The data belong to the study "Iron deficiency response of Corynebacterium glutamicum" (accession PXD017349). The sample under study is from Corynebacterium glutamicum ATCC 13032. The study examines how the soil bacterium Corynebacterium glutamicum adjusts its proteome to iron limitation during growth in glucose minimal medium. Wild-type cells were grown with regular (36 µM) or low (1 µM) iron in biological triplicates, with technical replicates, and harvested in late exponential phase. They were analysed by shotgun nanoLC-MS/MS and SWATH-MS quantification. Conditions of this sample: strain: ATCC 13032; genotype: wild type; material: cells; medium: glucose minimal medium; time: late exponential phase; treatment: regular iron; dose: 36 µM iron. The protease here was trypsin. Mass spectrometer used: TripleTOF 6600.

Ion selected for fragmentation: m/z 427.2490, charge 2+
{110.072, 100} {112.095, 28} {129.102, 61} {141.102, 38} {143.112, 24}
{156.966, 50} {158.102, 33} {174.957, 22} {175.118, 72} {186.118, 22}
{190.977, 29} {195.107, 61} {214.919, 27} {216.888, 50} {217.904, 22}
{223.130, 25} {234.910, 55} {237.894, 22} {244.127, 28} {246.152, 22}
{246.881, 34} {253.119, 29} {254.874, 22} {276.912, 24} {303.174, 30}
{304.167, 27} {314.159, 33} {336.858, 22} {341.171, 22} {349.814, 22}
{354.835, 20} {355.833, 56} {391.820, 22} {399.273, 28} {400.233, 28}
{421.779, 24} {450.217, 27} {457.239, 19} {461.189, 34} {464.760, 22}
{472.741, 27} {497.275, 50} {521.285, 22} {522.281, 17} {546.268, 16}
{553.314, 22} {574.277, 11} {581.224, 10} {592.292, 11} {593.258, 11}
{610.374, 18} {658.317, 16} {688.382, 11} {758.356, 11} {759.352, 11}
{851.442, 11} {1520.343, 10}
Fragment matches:
y1	175.118
b3	244.127
y2	246.152
y3	303.174
y4	400.233
y5	497.275
y6	610.374
Possible peptides: {"SGVLPPGAR": "99%"}
Mods: none
Theoretical neutral mass: 852.4818 Da
Precursor error: +2.0 ppm
Matched intensity: 15%
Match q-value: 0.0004
From protein: Transcriptional regulators (Cgl0157, Q8NTZ4)
Precursor neutral mass: 852.483 Da
Stretches of unproven order: S1-V3